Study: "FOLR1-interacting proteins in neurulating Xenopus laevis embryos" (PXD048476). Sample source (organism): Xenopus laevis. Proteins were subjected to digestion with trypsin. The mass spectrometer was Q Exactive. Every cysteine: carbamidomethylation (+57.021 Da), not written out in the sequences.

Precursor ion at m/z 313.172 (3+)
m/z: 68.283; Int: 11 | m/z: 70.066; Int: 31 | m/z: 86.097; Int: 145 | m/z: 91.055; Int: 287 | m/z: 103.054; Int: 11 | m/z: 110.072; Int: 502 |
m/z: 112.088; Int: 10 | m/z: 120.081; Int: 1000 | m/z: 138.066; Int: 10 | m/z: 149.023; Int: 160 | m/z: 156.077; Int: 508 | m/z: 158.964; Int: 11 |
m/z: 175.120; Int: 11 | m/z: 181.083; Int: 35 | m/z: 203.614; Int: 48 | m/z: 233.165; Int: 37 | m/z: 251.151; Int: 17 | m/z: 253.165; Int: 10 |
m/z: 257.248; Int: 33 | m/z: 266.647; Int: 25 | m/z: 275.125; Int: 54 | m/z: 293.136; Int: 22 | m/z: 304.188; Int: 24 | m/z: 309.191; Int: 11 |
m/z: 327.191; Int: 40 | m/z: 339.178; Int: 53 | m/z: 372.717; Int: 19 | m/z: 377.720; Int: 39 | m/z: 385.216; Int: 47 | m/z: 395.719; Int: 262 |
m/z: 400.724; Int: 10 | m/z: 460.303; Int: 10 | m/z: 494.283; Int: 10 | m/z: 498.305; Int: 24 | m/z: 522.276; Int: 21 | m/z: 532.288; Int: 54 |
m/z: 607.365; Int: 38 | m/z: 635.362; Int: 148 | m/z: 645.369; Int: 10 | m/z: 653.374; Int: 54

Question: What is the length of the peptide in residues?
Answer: 7 residues long.

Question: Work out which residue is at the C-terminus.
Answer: Histidine [H].

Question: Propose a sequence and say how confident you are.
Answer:
1) FLRDLHH (prob. 0.98)

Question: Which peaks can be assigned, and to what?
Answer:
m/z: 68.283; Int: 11 ? | m/z: 70.066; Int: 31 ? | m/z: 86.097; Int: 145 immonium L/I | m/z: 91.055; Int: 287 ? | m/z: 103.054; Int: 11 ? | m/z: 110.072; Int: 502 immonium H |
m/z: 112.088; Int: 10 immonium R-NH3 | m/z: 120.081; Int: 1000 immonium F | m/z: 138.066; Int: 10 y(1)-H2O | m/z: 149.023; Int: 160 ? | m/z: 156.077; Int: 508 y(1) | m/z: 158.964; Int: 11 ? |
m/z: 175.120; Int: 11 ? | m/z: 181.083; Int: 35 ? | m/z: 203.614; Int: 48 y(3)++ | m/z: 233.165; Int: 37 a(2) | m/z: 251.151; Int: 17 internal LH | m/z: 253.165; Int: 10 ? |
m/z: 257.248; Int: 33 ? | m/z: 266.647; Int: 25 b(4)++ | m/z: 275.125; Int: 54 y(2)-H2O | m/z: 293.136; Int: 22 y(2) | m/z: 304.188; Int: 24 ? | m/z: 309.191; Int: 11 ? |
m/z: 327.191; Int: 40 ? | m/z: 339.178; Int: 53 y(5)++ | m/z: 372.717; Int: 19 ? | m/z: 377.720; Int: 39 ? | m/z: 385.216; Int: 47 ? | m/z: 395.719; Int: 262 y(6)++ |
m/z: 400.724; Int: 10 ? | m/z: 460.303; Int: 10 ? | m/z: 494.283; Int: 10 ? | m/z: 498.305; Int: 24 internal LRDL | m/z: 522.276; Int: 21 internal RDLH | m/z: 532.288; Int: 54 b(4) |
m/z: 607.365; Int: 38 ? | m/z: 635.362; Int: 148 ? | m/z: 645.369; Int: 10 b(5) | m/z: 653.374; Int: 54 ?